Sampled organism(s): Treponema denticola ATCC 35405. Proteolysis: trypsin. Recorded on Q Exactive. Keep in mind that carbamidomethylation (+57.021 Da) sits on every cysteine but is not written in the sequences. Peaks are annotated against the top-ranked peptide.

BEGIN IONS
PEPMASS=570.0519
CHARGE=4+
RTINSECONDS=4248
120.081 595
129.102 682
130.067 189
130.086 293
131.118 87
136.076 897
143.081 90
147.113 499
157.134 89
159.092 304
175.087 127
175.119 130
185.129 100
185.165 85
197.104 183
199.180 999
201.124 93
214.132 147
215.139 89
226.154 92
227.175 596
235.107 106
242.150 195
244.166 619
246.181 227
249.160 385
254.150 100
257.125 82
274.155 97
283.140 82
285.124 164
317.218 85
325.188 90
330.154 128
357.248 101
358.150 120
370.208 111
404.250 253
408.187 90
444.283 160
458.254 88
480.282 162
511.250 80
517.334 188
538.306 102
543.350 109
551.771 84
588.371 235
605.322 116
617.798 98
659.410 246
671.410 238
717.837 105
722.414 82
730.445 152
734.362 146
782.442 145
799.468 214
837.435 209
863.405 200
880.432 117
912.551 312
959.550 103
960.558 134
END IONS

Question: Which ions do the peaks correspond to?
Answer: {"147.113": "y1", "246.181": "y2", "317.218": "y3", "404.250": "y4", "517.334": "y5", "588.371": "y6", "659.410": "y7", "730.445": "y8", "214.132": "b2", "458.254": "b4", "605.322": "b5", "734.362": "b6", "863.405": "b7", "617.798": "b10^2", "717.837": "b12^2", "129.102": "y1-18", "130.086": "y1-17", "197.104": "b2-17", "551.771": "b9-18^2", "120.081": "immonium F"}

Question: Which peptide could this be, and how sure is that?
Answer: GRPFFEEKENAELAAAISAVK [0.99]
Further peaks fit a co-eluting peptide: LLLQQVSLPK (2+), giving b2 227.175, y2 244.166, y3 357.248, y4 444.283, y5 543.350, y6 671.410, y7 799.468, y8 912.551